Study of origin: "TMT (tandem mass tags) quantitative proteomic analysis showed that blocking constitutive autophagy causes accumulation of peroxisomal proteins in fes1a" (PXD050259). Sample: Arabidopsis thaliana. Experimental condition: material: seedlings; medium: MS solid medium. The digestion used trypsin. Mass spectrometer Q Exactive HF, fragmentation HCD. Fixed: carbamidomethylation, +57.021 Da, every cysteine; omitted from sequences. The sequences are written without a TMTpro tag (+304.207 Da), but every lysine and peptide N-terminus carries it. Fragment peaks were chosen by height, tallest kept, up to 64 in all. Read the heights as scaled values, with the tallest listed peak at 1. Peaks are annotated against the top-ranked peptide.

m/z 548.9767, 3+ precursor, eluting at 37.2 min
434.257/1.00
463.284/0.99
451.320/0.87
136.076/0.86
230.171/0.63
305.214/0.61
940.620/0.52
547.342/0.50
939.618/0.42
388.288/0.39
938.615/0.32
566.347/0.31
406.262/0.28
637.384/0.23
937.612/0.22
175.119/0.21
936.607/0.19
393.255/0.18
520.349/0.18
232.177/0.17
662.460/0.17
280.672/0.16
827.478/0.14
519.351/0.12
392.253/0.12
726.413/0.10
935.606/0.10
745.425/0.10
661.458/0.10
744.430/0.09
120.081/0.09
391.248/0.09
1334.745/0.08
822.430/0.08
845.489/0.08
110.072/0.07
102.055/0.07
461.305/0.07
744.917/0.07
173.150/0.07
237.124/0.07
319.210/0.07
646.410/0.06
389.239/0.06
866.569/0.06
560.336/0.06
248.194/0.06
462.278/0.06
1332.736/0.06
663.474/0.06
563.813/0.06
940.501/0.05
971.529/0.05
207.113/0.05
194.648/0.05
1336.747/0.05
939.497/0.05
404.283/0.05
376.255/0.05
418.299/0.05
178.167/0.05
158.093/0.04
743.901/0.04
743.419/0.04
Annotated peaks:
463.284  b2
451.320  y1
136.076  imm(Y)
305.214  tag ion
566.347  y2
406.262  b1
637.384  y3
726.413  b5-H2O
560.336  b3
Assignment: TGPPSTYADK (confidence 0.99)
Chemical formula: C61[13C]14H119N13[15N]4O23
Error: +4.1 ppm
Bond coverage: 6 of 9
Measured neutral mass: 1643.908 Da
Order not shown by the fragments: P4-Y7